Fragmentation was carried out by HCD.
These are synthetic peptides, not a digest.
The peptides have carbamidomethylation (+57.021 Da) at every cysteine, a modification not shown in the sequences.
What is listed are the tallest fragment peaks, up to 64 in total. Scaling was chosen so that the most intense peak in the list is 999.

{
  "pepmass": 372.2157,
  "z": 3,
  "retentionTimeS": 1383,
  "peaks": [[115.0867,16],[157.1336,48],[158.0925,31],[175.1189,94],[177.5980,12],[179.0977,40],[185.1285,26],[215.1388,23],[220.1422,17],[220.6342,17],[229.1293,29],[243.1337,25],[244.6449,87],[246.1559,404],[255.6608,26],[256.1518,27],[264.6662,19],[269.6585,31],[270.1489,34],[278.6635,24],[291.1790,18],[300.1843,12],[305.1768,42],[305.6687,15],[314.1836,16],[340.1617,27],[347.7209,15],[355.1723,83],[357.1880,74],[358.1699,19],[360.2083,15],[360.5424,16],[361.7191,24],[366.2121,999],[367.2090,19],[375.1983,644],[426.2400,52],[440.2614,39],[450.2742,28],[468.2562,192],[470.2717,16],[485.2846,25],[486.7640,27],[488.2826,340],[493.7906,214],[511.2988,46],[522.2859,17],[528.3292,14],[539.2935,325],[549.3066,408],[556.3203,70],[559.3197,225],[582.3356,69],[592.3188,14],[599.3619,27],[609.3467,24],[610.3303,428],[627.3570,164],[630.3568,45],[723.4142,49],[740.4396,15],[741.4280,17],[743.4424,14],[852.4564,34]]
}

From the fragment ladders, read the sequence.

Neutral precursor mass: 1113.625 Da, from m/z 372.2157 at charge 3+.

The y-ion series, read from the C-terminus, with a start of 19.018 (water plus a proton):
y1 175.1189: +156.1011 = R
y2 246.1559: +71.0370 = A
y3 375.1983: +129.0424 = E
y4 488.2826: +113.0843 = L/I
y5 559.3197: +71.0371 = A
y6 630.3568: +71.0371 = A
y7 743.4424: +113.0856 = L/I
Step from the final y ion to the whole peptide (MH+): 371.19 = an open gap

Series: b; read from: N-terminus; start: a proton (1.007):
b 485.2846: +484.2773 = an open gap
b 556.3203: +71.0357 = A
b 627.3570: +71.0367 = A
b 740.4396: +113.0826 = L/I
From the final b ion to the whole peptide (MH+ minus water): 356.18 = an open gap

So far the sequence reads [gap 371.19]LAALEAR, with masses in place of the unread parts. Read L as L or I.

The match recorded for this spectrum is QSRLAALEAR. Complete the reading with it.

QSR accounts for the 371.19 gap (calc. 371.192).
Total: 1113.625 Da calculated, 1113.625 Da from the precursor.

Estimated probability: 99%
Peak labels:
m/z 157.1336: internal LA-CO
m/z 158.0925: y_1-NH3+
m/z 175.1189: y_1+
m/z 177.5980: b_3-H2O++
m/z 179.0977: y_3-H2O++
m/z 185.1285: internal LA
m/z 215.1388: internal LE-CO
m/z 229.1293: y_2-NH3+
m/z 243.1337: internal LE
m/z 244.6449: y_4++
m/z 246.1559: y_2+
m/z 269.6585: b_5-H2O++
m/z 270.1489: b_5-NH3++
m/z 278.6635: b_5++
m/z 305.1768: b_6-H2O++
m/z 305.6687: b_6-NH3++
m/z 314.1836: b_6++
m/z 355.1723: b_3-NH3+
m/z 357.1880: y_3-H2O+
m/z 358.1699: y_3-NH3+
m/z 361.7191: b_7-H2O++
m/z 366.2121: prec-H2O+++
m/z 375.1983: y_3+
m/z 426.2400: b_8-H2O++
m/z 450.2742: y_8++
m/z 468.2562: b_4-NH3+
m/z 470.2717: y_4-H2O+
m/z 485.2846: b_4+
m/z 488.2826: y_4+
m/z 493.7906: y_9++
m/z 528.3292: a_5+
m/z 539.2935: b_5-NH3+
m/z 556.3203: b_5+
m/z 559.3197: y_5+
m/z 599.3619: a_6+
m/z 609.3467: b_6-H2O+
m/z 610.3303: b_6-NH3+
m/z 627.3570: b_6+
m/z 630.3568: y_6+
m/z 723.4142: b_7-NH3+
m/z 740.4396: b_7+
m/z 743.4424: y_7+
m/z 852.4564: b_8-NH3+